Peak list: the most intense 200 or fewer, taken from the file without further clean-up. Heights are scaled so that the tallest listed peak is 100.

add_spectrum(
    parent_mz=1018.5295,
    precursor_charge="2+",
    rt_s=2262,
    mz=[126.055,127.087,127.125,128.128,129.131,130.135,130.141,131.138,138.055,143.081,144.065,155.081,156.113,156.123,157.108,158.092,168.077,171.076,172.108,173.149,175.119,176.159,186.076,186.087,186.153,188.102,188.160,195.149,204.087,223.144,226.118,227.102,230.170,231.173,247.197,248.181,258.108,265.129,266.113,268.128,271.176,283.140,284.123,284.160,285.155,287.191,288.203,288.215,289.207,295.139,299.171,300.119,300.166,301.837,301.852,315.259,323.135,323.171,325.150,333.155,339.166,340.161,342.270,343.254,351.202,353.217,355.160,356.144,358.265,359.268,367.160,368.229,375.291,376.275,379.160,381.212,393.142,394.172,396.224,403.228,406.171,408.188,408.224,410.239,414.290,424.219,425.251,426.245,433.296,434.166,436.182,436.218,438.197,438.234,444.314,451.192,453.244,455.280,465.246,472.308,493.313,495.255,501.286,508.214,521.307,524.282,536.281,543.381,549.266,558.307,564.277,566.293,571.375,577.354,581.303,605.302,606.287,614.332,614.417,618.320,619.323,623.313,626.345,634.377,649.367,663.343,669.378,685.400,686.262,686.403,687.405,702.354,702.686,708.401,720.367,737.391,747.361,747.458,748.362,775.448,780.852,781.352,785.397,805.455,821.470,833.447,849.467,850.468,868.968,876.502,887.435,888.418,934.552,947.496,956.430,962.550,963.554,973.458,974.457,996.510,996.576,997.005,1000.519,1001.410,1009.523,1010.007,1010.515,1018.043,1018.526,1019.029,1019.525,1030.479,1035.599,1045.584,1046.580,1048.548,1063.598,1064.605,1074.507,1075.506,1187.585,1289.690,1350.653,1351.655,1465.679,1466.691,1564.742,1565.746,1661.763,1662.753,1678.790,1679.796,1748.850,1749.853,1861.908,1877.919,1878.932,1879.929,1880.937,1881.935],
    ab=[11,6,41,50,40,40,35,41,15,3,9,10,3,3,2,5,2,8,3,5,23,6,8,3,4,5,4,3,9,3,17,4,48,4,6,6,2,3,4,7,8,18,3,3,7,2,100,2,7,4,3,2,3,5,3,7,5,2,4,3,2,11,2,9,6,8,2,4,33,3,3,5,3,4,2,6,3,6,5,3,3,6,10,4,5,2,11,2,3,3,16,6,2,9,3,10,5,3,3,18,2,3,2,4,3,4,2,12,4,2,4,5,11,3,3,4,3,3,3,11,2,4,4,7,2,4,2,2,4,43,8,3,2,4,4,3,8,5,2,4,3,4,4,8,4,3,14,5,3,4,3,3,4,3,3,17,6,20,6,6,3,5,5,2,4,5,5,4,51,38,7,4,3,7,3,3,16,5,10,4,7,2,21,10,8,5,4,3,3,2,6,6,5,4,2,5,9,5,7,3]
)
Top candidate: K(tmt)NVDYLTPEETNDLR
Confidence in the match: 98%
Precursor error: +1.0 ppm
Explained intensity: 58%
Bonds covered: 12 of 14
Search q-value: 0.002
Interpreted peaks:
127.13	tag reporter
128.13	tag reporter
129.13	tag reporter
130.14	tag reporter
130.14	tag reporter
131.14	tag reporter
157.11	y1-H2O
158.09	y1-NH3
175.12	y1
227.10	internal-PE
230.17	tag ion
231.17	tag ion+i
271.18	y2-NH3
288.20	y2
289.21	y2+i
356.14	internal-PEE
403.23	y3
444.31	a2
455.28	b2-NH3
472.31	b2
543.38	a3
571.38	b3
618.32	y5
619.32	y5+i
669.38	b4-NH3
686.26	internal-PEETND
686.40	b4
687.41	b4+i
747.36	y6
748.36	y6+i
821.47	a5
849.47	b5
850.47	b5+i
934.55	a6
956.43	y8-NH3
962.55	b6
963.55	b6+i
973.46	y8
974.46	y8+i
1009.52	parent-H2O(2+)
1010.01	parent-NH3(2+)
1010.52	parent-NH3(2+)+i
1018.53	parent(2+)
1019.03	parent(2+)+i
1019.53	parent(2+)+2i
1035.60	a7
1045.58	b7-H2O
1046.58	b7-H2O+i
1063.60	b7
1064.61	b7+i
1074.51	y9
1075.51	y9+i
1187.59	y10
1289.69	b9
1350.65	y11
1351.66	y11+i
1465.68	y12
1466.69	y12+i
1564.74	y13
1565.75	y13+i
1661.76	y14-NH3
1662.75	y14-NH3+i
1678.79	y14
1679.80	y14+i
1748.85	b13
1749.85	b13+i

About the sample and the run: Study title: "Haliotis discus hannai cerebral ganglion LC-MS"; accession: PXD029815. Taxonomy: Haliotis discus hannai. The sample: run type: fraction series; material: cerebral ganglion; time of day: 00:00 (group D) and 12:00 (group L) mixed in TMT set. Digest: trypsin. Instrument = LTQ FT; fragmentation = HCD.